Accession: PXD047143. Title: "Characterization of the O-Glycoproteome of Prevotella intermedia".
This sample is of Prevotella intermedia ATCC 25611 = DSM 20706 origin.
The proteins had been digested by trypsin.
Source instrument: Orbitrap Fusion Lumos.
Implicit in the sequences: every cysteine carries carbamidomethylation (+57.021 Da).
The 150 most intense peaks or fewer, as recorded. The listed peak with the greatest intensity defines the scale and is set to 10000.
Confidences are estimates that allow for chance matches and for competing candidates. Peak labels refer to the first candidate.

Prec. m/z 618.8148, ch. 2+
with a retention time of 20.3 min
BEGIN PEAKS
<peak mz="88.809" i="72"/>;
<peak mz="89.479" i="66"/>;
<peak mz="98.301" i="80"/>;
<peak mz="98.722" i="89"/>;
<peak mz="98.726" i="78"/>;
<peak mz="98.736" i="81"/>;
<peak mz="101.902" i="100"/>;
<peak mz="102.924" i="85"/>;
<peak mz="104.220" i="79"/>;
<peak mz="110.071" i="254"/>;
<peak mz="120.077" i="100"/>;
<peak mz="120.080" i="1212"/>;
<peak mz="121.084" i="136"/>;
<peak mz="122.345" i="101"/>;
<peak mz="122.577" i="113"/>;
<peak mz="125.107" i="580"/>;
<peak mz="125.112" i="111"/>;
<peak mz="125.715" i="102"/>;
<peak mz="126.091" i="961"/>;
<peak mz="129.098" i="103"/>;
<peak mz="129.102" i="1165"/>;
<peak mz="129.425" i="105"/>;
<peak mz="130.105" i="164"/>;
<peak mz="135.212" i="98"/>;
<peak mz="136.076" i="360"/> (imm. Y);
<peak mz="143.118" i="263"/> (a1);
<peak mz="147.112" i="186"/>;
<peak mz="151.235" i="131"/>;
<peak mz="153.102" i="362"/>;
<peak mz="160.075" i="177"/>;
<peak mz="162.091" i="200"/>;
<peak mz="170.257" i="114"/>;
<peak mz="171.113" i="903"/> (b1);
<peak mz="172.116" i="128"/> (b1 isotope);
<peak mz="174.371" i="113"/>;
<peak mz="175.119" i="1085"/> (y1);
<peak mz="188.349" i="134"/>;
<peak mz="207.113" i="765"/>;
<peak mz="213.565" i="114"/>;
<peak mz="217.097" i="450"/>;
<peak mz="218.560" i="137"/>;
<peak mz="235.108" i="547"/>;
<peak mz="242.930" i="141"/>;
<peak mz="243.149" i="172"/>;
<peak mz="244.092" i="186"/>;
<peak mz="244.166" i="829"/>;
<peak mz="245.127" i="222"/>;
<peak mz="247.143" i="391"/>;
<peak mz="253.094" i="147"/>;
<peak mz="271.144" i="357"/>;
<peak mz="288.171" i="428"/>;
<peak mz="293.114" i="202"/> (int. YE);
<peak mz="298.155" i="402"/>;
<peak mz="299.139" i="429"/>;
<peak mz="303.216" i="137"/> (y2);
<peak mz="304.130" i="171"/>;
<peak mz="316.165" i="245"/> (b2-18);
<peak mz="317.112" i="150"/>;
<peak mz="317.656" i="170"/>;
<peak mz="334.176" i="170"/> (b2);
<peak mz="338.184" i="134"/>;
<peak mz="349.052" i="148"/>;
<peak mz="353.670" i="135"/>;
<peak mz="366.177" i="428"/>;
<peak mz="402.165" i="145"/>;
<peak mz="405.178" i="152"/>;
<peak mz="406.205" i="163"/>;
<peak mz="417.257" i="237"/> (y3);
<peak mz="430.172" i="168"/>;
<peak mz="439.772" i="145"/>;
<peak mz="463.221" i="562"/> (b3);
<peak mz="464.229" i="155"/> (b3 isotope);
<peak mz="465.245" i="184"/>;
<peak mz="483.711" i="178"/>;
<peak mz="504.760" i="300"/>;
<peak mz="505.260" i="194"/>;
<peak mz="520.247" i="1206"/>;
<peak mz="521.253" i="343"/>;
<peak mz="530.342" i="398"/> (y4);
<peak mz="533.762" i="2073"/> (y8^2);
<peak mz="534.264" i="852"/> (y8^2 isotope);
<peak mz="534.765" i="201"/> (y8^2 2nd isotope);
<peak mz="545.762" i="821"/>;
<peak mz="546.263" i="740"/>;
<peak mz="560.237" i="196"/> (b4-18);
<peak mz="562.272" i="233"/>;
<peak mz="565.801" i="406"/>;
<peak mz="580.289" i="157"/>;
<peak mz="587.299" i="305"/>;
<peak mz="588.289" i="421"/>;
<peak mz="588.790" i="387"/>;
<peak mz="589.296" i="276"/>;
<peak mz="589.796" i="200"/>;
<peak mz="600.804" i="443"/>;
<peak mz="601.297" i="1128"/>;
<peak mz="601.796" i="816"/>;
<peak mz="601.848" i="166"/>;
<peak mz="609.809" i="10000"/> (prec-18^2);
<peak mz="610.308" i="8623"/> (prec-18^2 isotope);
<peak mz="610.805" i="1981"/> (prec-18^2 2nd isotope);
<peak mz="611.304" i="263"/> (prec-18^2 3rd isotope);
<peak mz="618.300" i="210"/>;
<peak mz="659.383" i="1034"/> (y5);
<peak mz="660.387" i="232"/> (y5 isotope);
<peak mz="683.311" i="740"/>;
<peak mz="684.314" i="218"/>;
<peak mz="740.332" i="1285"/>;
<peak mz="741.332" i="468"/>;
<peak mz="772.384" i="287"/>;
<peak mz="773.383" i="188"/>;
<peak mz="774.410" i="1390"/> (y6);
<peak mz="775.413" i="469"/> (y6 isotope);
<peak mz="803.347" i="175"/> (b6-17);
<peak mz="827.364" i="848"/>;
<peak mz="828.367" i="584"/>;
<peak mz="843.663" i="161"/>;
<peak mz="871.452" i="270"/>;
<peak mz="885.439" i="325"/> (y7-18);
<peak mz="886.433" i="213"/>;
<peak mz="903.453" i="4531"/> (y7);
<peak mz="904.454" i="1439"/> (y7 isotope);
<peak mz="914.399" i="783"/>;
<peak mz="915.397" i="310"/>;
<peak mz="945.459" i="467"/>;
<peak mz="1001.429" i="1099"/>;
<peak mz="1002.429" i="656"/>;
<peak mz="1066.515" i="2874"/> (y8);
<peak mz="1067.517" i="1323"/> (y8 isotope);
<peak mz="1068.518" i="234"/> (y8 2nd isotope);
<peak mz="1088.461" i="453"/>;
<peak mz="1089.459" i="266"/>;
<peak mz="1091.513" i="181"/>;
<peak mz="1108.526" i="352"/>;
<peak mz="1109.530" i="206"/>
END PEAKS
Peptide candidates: {"[+42.0106]-KYEDEINKR": "80%", "K[+42.0106]YEDEINKR": "10%"}